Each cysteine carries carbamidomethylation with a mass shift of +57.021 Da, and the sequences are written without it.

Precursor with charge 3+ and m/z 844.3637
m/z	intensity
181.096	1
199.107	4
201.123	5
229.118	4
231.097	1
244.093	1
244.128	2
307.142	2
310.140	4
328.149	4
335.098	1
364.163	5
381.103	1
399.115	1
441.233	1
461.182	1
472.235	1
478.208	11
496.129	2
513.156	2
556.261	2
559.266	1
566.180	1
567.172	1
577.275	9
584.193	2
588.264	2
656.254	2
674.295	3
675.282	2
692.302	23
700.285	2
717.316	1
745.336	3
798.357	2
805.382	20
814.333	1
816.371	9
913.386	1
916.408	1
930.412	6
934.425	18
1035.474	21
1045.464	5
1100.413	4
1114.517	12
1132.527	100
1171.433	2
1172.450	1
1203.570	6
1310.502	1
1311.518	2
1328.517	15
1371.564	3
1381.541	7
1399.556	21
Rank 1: VEDKSDAANEN[Ammonia-loss]GDAPTEIDVNGCK (weak, 55%); alternatively VEDKSDAAN[Ammonia-loss]ENGDAPTEIDVNGCK (very weak, 15%)
The doubt is over which residue is modified.
Neutral mass: 2530.069 Da
Assignments (first sequence): y2 = 307.142 | y3 = 364.163 | y4 = 478.208 | y5 = 577.275 | y6 = 692.302 | y7 = 805.382 | y8 = 934.425 | y9 = 1035.474 | y10 = 1132.527 | y11 = 1203.570 | b2 = 229.118 | b4 = 472.235 | b5 = 559.266 | b6 = 674.295 | b7 = 745.336 | b8 = 816.371 | b9 = 930.412 | b13 = 1328.517 | b14 = 1399.556 | b14++ = 700.285 | y4-NH3 = 461.182 | y8-H2O = 916.408 | y10-H2O = 1114.517 | b8-H2O = 798.357 | b9-NH3 = 913.386 | b13-H2O = 1310.502 | b13-NH3++ = 656.254 | b14-H2O = 1381.541 | a2 = 201.123 | a14 = 1371.564 | PT-H2O internal = 181.096 | PT internal = 199.107 | TE internal = 231.097 | NE internal = 244.093 | DK internal = 244.128 | PTE-H2O internal = 310.140 | PTE internal = 328.149 | EN[Ammonia-loss]GD internal = 399.115 | PTEI internal = 441.233 | PTEID internal = 556.261 | b13-H2O iso1 = 1311.518

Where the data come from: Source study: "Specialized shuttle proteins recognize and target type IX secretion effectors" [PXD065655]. The origin of the sample is Flavobacterium johnsoniae. Recorded for this sample: strain: CJ1827 (streptomycin-resistant derivative of ATCC 17061); material: cell lysate; medium: Casitone Yeast Extract (CYE); extract: anti-GFP co-immunoprecipitation after DSSO cross-linking. The digesting enzyme was trypsin. Mass spectrometer: Q Exactive Plus. Fragment m/z values are singly charged equivalents where a charge could be assigned, and as recorded otherwise.